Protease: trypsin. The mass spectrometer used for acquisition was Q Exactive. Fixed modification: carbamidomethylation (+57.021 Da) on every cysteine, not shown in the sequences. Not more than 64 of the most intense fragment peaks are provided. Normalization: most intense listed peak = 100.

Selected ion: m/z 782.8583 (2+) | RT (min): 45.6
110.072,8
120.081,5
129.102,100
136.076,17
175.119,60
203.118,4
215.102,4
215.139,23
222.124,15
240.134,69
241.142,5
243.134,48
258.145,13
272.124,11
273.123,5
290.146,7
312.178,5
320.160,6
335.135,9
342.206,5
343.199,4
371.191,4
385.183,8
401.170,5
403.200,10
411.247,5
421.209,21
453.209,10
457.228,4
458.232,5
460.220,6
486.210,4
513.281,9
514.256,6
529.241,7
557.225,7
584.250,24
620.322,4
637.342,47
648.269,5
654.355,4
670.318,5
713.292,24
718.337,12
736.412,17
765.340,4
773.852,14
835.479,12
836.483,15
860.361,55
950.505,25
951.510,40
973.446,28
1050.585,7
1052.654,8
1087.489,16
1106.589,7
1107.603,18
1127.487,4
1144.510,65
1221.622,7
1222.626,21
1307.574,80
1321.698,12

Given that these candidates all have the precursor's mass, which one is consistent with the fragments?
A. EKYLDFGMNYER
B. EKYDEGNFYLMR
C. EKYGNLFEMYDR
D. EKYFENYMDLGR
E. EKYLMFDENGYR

C, peptide EKYGNLFEMYDR. Matches among the b and y ions: 6 for A, 6 for B, 13 for C, 6 for D and 6 for E.

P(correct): 0.99
Matched peaks:
F immonium	120.081
Y immonium	136.076
y1	175.119
b2-H2O	240.134
b2	258.145
y2-NH3	273.123
y2	290.146
internal YGN	335.135
b3-H2O	403.200
b3	421.209
y3	453.209
b4-H2O	460.220
y4	584.250
y5	713.292
y11++	718.337
parent-H2O++	773.852
y6	860.361
y7	973.446
y8	1087.489
y9-NH3	1127.487
y9	1144.510
y10	1307.574
Likely interfering peptide: IEVDGVDVVPEVHR, charge 2, m/z 781.91; its peaks: b2 243.134, y2 312.178, b3 342.206, y3 411.247, b4 457.228, y5 637.342, y6 736.412, y7 835.479, y8 950.505, y10 1106.589, y11 1221.622